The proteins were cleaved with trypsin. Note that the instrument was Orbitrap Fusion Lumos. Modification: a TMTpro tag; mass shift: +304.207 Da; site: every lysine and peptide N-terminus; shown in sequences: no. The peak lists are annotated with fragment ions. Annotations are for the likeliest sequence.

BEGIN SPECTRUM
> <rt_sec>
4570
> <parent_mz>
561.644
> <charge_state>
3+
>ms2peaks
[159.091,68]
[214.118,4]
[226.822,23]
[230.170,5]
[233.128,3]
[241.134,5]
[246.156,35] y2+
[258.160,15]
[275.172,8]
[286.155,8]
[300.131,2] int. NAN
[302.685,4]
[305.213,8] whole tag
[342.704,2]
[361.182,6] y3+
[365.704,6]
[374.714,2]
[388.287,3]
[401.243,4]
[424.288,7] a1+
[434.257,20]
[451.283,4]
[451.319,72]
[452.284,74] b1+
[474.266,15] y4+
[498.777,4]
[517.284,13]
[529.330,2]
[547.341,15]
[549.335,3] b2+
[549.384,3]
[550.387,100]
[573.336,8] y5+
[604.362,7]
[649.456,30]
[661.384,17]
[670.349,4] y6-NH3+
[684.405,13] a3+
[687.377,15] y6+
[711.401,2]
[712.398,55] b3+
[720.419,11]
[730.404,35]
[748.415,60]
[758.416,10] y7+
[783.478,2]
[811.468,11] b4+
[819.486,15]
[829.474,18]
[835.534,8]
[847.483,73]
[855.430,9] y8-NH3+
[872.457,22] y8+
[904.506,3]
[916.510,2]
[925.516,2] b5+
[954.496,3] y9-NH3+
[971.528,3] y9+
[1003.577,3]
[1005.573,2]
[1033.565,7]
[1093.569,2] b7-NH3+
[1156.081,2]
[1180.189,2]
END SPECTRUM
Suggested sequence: FPYVNANVIDAR
Confidence: near certain, 99%
Modified residues: only the fixed ones
Formula: C71[13C]7H120N18[15N]2O21
Intensity explained: 31%
Bond coverage: 10 of 11
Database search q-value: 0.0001
Residues the ladder does not order: A11-R12
Likely co-fragmented peptide: EIGGSVWVVK (3+, m/z 561.34): 451.32 y1+, 547.34 b2+, 550.39 y2+, 604.36 b3+, 649.46 y3+, 661.38 b4+, 748.42 b5+, 835.53 y4+, 847.48 b6+, 1033.57 b7+